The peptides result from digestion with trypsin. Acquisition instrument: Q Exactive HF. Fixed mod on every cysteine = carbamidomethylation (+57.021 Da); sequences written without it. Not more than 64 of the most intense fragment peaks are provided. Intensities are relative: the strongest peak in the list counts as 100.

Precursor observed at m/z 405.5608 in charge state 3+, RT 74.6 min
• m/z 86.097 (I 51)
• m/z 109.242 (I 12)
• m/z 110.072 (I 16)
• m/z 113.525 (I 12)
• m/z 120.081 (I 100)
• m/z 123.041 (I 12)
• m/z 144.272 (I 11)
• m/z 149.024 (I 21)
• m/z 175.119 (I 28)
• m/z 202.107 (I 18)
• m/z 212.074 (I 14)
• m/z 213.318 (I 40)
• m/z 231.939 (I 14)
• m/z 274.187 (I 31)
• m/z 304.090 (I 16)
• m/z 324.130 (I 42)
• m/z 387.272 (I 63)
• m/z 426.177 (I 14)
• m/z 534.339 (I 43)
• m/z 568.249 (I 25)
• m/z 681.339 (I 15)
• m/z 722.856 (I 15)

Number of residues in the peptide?
10 residues.

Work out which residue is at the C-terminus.
Residue: arginine (R).

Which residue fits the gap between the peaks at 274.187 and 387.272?
Difference 113.085, in line with leucine or isoleucine (L/I) (residue mass 113.084).

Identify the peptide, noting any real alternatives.
ADHPFIFLVR (0.99)

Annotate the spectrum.
120.081 → imm F
387.272 → y3
86.097 → imm L/I
534.339 → y4
324.130 → b3
274.187 → y2
175.119 → y1
568.249 → b5
110.072 → imm H
681.339 → b6